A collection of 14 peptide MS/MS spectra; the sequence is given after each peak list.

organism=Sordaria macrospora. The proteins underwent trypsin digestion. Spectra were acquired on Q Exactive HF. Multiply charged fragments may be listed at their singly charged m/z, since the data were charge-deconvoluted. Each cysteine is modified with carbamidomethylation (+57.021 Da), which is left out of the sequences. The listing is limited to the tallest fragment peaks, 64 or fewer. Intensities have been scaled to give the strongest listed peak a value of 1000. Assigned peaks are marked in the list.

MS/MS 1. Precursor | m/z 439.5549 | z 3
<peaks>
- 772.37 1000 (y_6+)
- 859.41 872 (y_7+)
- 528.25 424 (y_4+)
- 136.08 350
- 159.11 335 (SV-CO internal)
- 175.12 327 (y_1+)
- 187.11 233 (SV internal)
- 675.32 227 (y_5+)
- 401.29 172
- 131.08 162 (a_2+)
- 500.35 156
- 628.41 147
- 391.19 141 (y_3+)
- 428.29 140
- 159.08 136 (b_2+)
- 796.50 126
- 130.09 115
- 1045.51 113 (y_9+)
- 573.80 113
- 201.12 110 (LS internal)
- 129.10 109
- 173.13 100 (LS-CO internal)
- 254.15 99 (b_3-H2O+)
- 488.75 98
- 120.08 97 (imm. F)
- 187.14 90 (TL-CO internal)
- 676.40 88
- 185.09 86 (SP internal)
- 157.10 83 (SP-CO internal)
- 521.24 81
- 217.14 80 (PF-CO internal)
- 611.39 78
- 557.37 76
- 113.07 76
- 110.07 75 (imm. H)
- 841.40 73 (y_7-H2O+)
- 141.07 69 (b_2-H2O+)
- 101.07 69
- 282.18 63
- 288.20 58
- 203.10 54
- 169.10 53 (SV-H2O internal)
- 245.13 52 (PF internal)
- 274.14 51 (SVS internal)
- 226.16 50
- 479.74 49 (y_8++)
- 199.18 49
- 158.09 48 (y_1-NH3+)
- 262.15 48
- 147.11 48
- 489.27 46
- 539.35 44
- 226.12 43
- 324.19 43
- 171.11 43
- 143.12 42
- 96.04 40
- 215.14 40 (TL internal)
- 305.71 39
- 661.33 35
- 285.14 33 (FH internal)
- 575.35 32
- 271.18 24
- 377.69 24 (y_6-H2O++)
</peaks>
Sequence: GTLSVSPFHTDR (confidence 90%)
Formula: C57H89N17O19 | Protein's organism: Sordaria macrospora

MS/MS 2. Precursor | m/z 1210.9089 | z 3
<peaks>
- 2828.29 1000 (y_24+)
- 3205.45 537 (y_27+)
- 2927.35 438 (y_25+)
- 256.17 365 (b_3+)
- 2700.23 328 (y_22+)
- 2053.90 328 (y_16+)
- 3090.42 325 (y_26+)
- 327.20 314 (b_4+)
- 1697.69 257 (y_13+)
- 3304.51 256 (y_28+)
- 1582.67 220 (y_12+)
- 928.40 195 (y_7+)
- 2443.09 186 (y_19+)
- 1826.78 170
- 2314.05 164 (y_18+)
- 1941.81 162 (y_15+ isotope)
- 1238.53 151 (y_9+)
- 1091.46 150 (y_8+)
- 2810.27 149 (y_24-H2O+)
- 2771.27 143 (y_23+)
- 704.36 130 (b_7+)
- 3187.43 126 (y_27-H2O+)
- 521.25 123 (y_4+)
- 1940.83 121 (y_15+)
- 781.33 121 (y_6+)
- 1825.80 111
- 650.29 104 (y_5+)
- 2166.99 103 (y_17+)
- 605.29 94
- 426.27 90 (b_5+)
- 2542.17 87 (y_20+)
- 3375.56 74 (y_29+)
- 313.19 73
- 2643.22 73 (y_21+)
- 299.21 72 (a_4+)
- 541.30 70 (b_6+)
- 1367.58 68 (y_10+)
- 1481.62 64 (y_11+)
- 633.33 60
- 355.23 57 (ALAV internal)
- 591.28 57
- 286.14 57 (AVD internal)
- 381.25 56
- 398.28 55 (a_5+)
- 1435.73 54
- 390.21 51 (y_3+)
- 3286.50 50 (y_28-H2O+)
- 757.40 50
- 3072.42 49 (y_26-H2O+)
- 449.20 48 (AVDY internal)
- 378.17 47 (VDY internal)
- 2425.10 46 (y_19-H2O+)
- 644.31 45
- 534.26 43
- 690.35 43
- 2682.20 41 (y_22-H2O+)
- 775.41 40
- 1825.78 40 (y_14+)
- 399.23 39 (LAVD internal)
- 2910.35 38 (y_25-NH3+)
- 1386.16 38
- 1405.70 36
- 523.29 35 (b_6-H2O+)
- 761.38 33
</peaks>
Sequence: AALAVDYVGAGTVEFILDKDTNEFYFMEMNTR (confidence 99%)
Formula: C163H244N38O52S2 | Protein's organism: Sordaria macrospora

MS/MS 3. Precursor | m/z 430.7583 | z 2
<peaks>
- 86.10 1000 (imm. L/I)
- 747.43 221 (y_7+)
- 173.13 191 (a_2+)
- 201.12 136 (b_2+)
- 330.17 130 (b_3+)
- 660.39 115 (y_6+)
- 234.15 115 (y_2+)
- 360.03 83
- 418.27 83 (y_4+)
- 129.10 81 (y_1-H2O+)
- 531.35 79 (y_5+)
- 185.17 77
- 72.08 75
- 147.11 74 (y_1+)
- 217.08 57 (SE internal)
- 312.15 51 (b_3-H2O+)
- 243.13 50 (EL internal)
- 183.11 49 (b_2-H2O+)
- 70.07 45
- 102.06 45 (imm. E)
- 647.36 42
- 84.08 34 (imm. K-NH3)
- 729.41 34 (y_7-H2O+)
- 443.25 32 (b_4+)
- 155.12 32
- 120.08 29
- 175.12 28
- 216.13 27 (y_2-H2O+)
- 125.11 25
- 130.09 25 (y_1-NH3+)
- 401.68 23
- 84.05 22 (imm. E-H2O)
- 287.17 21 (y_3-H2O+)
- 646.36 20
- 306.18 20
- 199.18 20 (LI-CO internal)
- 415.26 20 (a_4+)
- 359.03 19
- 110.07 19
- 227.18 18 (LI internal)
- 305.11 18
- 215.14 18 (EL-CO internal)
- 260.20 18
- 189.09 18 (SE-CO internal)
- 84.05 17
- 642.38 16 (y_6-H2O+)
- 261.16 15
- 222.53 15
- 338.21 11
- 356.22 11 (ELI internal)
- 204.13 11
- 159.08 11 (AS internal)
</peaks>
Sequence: LSELIASK (confidence 99%)
Formula: C38H69N9O13 | Protein's organism: Sordaria macrospora

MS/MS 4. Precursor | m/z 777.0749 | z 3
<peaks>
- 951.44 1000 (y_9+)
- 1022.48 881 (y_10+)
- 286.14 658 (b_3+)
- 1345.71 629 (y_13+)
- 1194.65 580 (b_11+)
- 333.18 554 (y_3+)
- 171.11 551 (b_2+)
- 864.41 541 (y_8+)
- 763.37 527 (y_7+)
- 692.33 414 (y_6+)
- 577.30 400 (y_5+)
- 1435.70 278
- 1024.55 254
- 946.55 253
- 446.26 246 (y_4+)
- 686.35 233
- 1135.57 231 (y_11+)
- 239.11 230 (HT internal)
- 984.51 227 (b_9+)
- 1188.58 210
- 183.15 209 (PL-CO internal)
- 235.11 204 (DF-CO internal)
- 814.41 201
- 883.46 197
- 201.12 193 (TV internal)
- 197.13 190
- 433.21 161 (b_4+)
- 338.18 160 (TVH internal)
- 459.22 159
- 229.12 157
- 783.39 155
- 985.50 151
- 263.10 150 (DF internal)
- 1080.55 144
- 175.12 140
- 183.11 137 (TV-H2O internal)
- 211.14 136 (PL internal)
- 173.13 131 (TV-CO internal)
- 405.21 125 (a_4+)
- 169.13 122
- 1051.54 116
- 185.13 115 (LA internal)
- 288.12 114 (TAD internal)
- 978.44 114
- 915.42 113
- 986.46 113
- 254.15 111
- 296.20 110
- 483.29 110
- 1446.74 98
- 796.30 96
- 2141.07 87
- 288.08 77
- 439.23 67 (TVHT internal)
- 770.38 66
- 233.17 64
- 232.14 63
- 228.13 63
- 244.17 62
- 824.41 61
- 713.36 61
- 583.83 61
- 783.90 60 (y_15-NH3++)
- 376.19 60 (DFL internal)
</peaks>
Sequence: AVDFLTVHTPLLASTADMIGEK (confidence 99%)
Formula: C104H169N25O33S | Protein's organism: Sordaria macrospora

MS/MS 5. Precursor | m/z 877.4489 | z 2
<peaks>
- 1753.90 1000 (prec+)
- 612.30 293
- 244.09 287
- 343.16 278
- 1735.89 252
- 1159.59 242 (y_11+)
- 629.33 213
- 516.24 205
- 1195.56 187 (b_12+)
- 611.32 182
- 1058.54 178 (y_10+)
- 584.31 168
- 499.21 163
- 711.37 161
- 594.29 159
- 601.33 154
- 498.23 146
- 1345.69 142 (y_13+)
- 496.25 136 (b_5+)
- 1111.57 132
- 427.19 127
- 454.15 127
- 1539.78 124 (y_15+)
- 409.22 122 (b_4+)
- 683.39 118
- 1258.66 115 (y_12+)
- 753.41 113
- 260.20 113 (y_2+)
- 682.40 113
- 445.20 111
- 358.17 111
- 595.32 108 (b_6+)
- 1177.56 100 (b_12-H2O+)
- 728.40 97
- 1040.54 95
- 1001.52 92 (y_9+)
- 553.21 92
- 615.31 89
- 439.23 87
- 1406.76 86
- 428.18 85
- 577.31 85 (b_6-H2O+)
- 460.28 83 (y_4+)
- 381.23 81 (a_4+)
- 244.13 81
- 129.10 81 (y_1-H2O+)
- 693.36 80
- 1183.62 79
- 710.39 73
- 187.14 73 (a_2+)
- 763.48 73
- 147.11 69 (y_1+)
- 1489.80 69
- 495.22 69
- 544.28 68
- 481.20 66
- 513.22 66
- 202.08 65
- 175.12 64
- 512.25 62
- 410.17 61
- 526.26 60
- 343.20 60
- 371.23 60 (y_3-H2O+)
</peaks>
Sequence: TIGHSVTGPEDTVAELK (confidence 99%)
Formula: C75H124N20O28 | Protein's organism: Sordaria macrospora

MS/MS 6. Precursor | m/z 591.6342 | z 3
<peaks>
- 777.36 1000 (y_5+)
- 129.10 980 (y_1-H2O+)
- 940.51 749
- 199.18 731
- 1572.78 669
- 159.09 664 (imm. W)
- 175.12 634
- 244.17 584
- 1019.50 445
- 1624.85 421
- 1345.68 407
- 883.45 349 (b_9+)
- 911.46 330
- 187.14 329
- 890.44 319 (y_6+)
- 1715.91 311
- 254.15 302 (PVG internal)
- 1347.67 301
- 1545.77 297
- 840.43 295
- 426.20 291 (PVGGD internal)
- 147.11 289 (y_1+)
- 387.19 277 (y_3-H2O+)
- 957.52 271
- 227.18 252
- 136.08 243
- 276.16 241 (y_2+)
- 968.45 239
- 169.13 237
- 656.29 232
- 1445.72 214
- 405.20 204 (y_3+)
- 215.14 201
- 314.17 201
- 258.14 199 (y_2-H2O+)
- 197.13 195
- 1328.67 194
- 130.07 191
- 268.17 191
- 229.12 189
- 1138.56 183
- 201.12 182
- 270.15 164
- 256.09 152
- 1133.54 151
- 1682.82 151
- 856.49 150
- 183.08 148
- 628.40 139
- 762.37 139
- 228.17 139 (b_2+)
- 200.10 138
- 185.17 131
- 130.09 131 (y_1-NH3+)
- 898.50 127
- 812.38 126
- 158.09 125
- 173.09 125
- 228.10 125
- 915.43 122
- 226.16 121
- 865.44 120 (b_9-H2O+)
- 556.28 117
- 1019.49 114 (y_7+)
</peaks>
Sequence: VKPVGGDTEIWWEEK (confidence 99%)
Formula: C82H121N19O25 | Protein's organism: Sordaria macrospora

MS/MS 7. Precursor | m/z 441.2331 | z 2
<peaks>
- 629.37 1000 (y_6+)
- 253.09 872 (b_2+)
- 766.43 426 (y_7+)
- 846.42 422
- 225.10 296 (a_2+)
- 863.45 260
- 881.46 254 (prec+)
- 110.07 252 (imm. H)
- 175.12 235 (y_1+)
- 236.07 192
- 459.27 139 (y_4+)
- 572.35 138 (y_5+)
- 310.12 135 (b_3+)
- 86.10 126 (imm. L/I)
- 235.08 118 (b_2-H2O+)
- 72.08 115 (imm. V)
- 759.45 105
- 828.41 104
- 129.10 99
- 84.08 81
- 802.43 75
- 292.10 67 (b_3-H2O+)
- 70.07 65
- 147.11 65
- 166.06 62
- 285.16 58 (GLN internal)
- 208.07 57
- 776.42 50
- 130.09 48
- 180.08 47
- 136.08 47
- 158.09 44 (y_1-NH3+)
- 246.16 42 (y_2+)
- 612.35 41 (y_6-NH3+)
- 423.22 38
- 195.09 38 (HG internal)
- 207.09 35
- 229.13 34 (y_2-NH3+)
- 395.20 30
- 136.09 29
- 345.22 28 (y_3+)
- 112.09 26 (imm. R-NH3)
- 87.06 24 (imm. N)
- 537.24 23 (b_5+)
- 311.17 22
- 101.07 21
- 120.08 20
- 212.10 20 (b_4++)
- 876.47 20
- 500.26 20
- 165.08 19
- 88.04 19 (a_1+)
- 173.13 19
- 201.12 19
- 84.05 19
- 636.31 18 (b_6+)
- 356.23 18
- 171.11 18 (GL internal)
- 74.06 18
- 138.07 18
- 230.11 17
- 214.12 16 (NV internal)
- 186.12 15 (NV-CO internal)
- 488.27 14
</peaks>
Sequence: DHGLNVAR (confidence 99%)
Formula: C36H60N14O12 | Protein's organism: Sordaria macrospora

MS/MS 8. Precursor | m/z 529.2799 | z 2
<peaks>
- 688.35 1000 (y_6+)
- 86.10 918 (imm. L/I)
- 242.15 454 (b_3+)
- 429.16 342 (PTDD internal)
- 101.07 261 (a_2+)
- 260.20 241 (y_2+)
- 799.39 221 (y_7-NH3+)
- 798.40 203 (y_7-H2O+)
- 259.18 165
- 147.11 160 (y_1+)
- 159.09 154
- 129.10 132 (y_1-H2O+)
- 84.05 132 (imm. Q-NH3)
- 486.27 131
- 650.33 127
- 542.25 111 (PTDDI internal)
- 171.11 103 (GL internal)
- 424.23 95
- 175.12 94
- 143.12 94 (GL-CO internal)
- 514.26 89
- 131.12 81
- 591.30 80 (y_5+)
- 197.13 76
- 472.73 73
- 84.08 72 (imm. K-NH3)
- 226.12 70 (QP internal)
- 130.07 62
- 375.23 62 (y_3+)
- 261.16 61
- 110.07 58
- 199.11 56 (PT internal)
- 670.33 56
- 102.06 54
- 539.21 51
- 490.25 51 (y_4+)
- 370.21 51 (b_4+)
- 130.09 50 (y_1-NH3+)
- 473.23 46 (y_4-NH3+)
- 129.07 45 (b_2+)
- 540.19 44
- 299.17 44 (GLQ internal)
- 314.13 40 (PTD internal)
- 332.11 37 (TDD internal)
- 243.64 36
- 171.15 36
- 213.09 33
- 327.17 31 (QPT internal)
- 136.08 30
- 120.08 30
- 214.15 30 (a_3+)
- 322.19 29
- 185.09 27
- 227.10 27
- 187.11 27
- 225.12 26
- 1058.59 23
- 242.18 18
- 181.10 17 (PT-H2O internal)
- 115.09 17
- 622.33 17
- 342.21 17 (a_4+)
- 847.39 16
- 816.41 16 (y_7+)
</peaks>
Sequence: AGLQPTDDIK (confidence 99%)
Formula: C45H76N12O17 | Protein's organism: Sordaria macrospora

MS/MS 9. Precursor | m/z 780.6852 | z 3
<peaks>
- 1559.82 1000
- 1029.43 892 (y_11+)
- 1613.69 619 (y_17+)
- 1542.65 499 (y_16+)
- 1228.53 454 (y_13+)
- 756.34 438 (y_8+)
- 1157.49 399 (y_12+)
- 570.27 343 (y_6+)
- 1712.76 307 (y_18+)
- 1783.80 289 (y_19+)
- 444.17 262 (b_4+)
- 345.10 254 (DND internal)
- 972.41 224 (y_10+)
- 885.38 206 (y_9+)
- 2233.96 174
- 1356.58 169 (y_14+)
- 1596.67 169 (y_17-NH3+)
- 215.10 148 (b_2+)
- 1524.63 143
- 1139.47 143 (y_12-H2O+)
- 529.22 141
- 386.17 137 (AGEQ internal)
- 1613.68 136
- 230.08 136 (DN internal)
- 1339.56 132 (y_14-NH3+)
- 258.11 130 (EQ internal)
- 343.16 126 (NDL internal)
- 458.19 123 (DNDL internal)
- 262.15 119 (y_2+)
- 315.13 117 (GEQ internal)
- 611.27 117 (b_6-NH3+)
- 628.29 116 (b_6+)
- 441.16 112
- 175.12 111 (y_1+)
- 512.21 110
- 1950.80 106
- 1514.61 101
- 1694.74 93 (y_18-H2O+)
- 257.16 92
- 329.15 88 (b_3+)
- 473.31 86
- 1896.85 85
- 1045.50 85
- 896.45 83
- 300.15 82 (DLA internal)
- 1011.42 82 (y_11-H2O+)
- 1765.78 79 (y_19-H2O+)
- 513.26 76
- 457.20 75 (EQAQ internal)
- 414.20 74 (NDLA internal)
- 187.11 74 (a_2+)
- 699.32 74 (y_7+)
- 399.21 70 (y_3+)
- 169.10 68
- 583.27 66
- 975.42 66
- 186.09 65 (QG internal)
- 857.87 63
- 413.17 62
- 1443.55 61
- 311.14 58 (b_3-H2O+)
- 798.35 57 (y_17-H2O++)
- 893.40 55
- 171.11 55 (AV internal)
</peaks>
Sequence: VDNDLAVAGEQAQGSEGEGGGHSR (confidence 99%)
Formula: C92H146N32O40 | Protein's organism: Sordaria macrospora

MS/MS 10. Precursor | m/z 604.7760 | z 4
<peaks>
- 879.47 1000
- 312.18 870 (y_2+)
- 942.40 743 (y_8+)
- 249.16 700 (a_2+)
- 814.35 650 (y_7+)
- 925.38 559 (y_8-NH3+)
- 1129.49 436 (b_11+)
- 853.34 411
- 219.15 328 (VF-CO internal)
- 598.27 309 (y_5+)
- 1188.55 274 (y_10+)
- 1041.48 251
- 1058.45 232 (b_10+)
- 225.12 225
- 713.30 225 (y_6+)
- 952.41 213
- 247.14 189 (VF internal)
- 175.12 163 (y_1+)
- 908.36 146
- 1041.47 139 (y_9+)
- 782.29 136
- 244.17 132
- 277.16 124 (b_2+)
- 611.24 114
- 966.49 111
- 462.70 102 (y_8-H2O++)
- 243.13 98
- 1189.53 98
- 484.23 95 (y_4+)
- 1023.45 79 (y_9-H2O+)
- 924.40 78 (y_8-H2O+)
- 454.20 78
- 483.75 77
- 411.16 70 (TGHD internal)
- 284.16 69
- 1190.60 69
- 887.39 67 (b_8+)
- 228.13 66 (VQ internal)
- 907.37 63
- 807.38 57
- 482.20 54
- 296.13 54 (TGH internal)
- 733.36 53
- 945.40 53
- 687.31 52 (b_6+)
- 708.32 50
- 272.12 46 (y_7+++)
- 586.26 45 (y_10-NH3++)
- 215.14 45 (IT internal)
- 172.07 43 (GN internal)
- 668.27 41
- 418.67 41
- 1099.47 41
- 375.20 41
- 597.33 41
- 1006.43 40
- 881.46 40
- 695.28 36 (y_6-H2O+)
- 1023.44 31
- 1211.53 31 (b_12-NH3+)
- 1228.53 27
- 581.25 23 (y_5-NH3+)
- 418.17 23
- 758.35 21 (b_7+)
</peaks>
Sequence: YITGHDAEGNAVFVQTDNGDHR (confidence 99%)
Formula: C102H150N32O37

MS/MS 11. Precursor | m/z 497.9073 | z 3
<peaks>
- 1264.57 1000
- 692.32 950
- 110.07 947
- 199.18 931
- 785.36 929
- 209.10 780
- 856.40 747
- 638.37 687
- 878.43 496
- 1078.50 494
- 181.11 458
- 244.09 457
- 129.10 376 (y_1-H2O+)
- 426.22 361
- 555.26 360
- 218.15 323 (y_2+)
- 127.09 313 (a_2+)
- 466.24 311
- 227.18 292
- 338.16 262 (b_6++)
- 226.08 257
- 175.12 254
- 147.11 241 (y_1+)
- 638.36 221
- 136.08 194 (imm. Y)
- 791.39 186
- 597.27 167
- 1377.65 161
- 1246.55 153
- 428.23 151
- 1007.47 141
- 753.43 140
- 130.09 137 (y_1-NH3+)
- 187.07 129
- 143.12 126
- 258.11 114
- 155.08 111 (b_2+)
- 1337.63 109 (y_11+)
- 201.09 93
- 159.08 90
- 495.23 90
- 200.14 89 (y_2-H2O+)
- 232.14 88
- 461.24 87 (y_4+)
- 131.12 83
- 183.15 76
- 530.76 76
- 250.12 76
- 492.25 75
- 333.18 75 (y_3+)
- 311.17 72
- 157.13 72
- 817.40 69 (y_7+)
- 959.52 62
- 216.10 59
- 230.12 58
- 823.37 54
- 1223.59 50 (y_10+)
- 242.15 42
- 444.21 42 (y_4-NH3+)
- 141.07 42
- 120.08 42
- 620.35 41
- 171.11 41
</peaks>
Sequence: GPNYDKENIQDAK (confidence 90%)
Formula: C63H98N18O24 | Protein's organism: Sordaria macrospora

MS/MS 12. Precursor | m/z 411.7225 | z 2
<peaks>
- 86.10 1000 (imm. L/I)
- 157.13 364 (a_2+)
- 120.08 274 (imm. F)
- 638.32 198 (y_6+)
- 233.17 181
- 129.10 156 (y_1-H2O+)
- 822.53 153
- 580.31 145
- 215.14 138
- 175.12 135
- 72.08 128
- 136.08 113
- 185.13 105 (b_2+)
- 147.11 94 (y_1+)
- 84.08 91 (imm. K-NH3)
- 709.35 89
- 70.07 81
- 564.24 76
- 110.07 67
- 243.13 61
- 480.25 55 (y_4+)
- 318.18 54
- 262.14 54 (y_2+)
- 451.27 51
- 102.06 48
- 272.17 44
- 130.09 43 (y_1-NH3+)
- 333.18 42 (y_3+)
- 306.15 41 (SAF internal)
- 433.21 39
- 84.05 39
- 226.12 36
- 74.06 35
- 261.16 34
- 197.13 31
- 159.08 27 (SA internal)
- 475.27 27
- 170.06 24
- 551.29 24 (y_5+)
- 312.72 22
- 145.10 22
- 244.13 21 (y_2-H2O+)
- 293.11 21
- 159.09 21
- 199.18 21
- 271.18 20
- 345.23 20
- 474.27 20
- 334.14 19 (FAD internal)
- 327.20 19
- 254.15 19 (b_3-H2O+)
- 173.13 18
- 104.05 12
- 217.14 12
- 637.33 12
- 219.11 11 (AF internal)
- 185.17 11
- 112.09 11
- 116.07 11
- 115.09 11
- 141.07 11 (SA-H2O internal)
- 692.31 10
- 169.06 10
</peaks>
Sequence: ALSAFADK (confidence 99%)
Formula: C37H59N9O12 | Protein's organism: Sordaria macrospora

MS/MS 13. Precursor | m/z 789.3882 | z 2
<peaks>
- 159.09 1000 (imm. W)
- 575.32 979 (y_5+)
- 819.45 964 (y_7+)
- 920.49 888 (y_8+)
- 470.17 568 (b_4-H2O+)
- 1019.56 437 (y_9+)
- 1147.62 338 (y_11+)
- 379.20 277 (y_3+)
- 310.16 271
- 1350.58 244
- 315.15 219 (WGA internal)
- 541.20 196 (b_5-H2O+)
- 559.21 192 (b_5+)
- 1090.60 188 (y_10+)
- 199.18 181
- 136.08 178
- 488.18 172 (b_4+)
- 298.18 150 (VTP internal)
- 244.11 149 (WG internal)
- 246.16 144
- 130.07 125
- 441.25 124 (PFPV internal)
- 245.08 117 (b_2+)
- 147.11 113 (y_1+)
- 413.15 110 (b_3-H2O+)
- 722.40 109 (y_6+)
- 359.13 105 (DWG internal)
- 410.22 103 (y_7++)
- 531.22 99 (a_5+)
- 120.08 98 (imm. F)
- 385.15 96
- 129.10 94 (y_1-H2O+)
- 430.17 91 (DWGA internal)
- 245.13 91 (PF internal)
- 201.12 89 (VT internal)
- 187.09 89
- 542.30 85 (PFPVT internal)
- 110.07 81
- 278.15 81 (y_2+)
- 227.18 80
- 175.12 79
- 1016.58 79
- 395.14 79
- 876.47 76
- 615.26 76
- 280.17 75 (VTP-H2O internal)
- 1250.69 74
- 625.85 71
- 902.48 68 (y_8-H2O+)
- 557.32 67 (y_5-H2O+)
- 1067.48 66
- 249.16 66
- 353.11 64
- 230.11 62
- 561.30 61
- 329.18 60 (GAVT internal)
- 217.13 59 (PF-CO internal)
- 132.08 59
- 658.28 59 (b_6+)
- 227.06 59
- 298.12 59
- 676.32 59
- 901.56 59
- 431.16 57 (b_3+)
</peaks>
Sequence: EDWGAVTPFPVTMK (confidence 99%)
Formula: C73H108N16O21S | Protein's organism: Sordaria macrospora

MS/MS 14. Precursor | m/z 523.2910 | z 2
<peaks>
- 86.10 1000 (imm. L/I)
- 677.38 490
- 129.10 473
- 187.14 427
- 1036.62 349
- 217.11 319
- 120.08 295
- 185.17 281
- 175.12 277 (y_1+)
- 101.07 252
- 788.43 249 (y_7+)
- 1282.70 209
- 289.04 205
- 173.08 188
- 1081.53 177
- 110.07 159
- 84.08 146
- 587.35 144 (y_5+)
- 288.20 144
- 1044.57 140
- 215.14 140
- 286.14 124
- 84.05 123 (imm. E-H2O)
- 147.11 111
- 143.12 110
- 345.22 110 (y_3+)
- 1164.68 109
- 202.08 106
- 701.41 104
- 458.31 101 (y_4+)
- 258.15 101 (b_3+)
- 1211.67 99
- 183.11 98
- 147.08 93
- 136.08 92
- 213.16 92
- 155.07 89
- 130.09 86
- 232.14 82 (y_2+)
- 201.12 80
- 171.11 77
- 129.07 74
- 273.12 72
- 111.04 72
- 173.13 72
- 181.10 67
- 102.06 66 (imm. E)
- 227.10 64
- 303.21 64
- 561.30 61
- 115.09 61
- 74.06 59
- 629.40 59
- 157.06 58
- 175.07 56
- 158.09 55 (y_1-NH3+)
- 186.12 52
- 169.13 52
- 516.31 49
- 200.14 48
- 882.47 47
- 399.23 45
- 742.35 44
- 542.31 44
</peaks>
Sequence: SGLSNEILGR (confidence 90%)
Formula: C43H76N14O16 | Protein's organism: Sordaria macrospora